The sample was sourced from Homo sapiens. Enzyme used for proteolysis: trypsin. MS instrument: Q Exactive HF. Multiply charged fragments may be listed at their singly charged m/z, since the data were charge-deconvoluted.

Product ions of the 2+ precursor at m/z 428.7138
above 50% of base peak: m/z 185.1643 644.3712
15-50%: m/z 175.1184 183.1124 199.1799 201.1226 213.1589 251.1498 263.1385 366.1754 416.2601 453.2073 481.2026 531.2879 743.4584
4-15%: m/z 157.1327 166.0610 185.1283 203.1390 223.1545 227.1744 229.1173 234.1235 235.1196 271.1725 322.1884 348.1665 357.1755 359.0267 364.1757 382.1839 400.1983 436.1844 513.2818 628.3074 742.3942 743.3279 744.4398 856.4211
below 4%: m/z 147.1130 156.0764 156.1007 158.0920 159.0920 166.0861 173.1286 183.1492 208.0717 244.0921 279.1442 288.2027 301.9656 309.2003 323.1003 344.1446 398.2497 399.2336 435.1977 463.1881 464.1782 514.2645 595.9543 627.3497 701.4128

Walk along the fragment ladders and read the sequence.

The precursor at m/z 428.7138 with charge 2+ has a neutral mass of 855.413 Da.

y ladder from the C-terminus, baseline water + proton = 19.018:
y1 166.0861: +147.0683 = F
y2 263.1385: +97.0524 = P
y3 400.1983: +137.0598 = H
y4 513.2818: +113.0835 = L/I
y5 628.3074: +115.0256 = D
y6 743.3279: +115.0205 = D
Between the last y ion and the whole peptide (MH+): 113.09 = L/I

For the b series, read from the N-terminus and start from a proton (1.007):
b2 229.1173: +228.1100 = perhaps D + L/I, or E + V, or M + P (order unknown)
b3 344.1446: +115.0273 = D

Matched to LDDIHPF, 855.413 Da calc. These steps cannot tell L from I.

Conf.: confident, 99%
What each peak is:
  166.0861 y1
  263.1385 y2
  400.1983 y3
  513.2818 y4
  628.3074 y5
  743.3279 y6
  229.1173 b2
  344.1446 b3
  382.1839 y3-H2O
  201.1226 a2
  856.4211 precursor